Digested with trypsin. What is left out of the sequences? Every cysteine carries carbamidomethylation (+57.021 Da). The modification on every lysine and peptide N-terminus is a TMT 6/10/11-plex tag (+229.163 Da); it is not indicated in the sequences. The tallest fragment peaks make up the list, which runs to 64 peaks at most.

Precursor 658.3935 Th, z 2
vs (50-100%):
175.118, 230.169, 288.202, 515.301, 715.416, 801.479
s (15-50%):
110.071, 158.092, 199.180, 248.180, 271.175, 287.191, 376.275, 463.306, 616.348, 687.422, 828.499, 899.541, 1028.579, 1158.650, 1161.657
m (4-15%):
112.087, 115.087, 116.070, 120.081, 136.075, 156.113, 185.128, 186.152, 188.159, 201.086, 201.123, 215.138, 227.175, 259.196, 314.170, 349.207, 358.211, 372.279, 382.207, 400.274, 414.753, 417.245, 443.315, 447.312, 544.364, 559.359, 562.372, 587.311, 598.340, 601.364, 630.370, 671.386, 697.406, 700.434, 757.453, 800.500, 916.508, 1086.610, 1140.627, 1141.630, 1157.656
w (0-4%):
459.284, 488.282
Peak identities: 175.12 = y1; 288.20 = y2; 417.25 = y3; 488.28 = y4; 601.36 = y5; 700.43 = y6; 801.48 = y7; 916.51 = y8; 287.19 = b1; 400.27 = b2; 515.30 = b3; 616.35 = b4; 715.42 = b5; 828.50 = b6; 899.54 = b7; 1028.58 = b8; 158.09 = y1-NH3; 271.18 = y2-NH3; 598.34 = b4-H2O; 697.41 = b5-H2O; 259.20 = a1; 372.28 = a2; 687.42 = a5; 800.50 = a6; 185.13 = int LA; 201.09 = int AE; 201.12 = int TV; 314.17 = int LAE; 112.09 = immonium R-NH3; 230.17 = whole tag
Likeliest peptide: GIDTVLAELR (prob. 0.99)
Modifications: only the fixed ones
Mass error: +1.1 ppm
Precursor neutral mass: 1314.772 Da